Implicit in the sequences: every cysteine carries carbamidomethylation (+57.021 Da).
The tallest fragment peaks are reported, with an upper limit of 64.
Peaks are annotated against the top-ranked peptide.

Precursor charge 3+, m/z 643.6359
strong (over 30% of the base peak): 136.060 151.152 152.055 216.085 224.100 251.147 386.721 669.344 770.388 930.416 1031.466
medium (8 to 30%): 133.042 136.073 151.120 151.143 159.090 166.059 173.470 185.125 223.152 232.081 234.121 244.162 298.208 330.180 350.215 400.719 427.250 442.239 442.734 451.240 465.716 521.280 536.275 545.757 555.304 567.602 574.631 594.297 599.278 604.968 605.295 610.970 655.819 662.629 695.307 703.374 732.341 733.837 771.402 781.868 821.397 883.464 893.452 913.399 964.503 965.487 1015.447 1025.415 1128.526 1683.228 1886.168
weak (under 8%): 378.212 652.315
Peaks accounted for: 185.125 [y1 +R[Label:13C(6)15N(4)]] | 298.208 [y2 +L] | 427.250 [y3 +E] | 555.304 [y4 +Q] | 669.344 [y5 +N] | 770.388 [y6 +T] | 930.416 [y7 +C] | 465.716 [y7^2] | 1031.466 [y8 +T] | 1128.526 [y9 +P] | 251.147 [b2 +LH] | 350.215 [b3 +V] | 521.280 [b5 +GN] | 652.315 [y5-NH3] | 913.399 [y7-NH3] | 599.278 [y10-H3PO4^2] | 655.819 [y11-H3PO4^2] | 703.374 [b7-H3PO4] | 400.719 [b8-H3PO4^2] | 451.240 [b9-H3PO4^2] | 223.152 [a2] | 610.970 [precursor-H3PO4^3] | 133.042 [imm C(cam)] | 771.402 [y6 M+1]
Candidate: LHVGNIS[Phospho]PTCTNQELR[Label:13C(6)15N(4)] (99%)
PTMs: phosphorylation on S7 and a heavy SILAC label on R16
Theoretical neutral mass: 1927.8851 Da
Error: +0.4 ppm
Explained intensity: 45%
Bonds covered: 12 of 15
Protein match: RNA-binding protein 4B (RBM4B, Q9BQ04)
Measured neutral mass: 1927.886 Da

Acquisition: Species of origin: Homo sapiens. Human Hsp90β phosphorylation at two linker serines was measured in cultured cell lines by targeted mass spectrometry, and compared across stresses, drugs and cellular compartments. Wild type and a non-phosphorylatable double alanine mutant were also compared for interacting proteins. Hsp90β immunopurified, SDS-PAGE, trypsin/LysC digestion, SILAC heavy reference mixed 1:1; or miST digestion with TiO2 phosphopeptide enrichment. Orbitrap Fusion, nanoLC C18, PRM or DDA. Source instrument: Orbitrap Fusion.